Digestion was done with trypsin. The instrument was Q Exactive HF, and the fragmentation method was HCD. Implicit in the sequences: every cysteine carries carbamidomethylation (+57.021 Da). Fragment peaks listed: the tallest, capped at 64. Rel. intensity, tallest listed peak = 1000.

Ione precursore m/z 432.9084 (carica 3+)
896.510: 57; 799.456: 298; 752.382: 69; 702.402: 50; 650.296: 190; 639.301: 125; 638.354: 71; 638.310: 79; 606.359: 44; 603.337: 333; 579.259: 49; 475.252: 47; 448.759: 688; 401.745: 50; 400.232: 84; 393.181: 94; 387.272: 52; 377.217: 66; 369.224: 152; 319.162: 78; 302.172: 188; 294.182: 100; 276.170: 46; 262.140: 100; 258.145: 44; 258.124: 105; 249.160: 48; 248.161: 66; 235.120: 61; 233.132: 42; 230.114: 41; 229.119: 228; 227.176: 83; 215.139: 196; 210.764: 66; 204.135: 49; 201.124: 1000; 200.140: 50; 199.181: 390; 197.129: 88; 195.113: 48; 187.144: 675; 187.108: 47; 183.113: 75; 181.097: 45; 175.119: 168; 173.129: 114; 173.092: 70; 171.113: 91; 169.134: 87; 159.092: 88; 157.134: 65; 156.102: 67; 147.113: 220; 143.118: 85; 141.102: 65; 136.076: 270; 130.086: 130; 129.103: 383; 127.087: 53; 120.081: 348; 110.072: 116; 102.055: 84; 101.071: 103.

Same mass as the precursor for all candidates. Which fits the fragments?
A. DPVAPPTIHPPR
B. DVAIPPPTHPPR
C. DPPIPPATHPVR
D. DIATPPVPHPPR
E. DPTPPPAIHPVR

Selected: D, DIATPPVPHPPR. b and y ions that find a matching peak: 2 for A, 2 for B, 1 for C, 10 for D and 1 for E.

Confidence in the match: 99%
Annotation: 110.072 [immonium H]; 175.119 [y1]; 201.124 [a2]; 229.119 [b2]; 294.182 [int(PPV)]; 302.172 [y5 2+]; 369.224 [y3]; 400.232 [y7 2+]; 448.759 [y8 2+]; 603.337 [y5]; 702.402 [y6]; 799.456 [y7]; 896.510 [y8]